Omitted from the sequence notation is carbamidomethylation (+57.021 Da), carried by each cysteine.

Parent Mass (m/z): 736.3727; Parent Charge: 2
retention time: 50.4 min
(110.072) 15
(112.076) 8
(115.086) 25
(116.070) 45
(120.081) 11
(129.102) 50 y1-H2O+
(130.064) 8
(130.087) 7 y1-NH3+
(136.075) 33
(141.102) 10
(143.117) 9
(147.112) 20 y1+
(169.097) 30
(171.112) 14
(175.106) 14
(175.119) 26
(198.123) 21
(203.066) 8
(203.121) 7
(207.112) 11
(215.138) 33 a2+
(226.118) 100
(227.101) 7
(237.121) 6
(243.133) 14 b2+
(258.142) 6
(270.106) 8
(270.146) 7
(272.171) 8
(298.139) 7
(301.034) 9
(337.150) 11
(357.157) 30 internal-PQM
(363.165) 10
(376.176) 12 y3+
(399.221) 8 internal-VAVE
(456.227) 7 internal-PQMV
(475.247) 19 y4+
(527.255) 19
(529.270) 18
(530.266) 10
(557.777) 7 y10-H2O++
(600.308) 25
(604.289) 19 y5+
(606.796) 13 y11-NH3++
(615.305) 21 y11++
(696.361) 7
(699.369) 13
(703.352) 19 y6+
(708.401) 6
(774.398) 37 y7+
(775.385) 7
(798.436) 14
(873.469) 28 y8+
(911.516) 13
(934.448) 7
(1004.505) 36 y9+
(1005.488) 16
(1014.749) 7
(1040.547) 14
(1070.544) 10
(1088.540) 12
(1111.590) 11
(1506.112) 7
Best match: IEPQMVAVEVNDK, probability 0.99
Intensity explained: 36%
Backbone bonds with an ion: 9 of 12
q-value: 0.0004

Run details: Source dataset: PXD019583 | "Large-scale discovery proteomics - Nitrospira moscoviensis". The specimen is from Nitrospira moscoviensis. Conditions of this sample: run type: fraction series; strain: M-1; genome: NZ_CP011801.1; material: cells; medium: NOB mineral salts medium with nitrite; setting: membrane bioreactor, steady state; extract: soluble protein fraction, high pH reversed-phase fractionated; fraction: high pH fraction 3. Protein digestion was performed with trypsin. Data acquired on Q Exactive.